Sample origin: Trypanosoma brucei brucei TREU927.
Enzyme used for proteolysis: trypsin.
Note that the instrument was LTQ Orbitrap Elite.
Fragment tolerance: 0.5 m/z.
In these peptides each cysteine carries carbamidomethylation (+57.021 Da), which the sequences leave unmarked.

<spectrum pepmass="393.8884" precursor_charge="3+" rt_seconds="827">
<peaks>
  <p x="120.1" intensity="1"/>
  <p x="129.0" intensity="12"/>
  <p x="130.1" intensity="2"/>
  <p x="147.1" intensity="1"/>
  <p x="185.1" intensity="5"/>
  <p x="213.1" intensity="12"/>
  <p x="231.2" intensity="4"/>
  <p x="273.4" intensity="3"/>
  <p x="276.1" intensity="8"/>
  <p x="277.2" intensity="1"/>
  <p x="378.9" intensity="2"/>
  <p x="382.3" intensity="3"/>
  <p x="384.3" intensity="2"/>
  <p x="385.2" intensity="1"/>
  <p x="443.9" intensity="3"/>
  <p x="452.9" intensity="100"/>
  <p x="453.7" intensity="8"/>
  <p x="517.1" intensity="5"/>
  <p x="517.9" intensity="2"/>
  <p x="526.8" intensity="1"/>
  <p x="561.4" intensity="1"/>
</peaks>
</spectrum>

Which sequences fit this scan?
#1 FKPFDRIEK | 99%

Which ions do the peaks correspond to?
y7^2 or b7^2 at 452.9; y1-H2O at 129.0; y4^2 at 273.4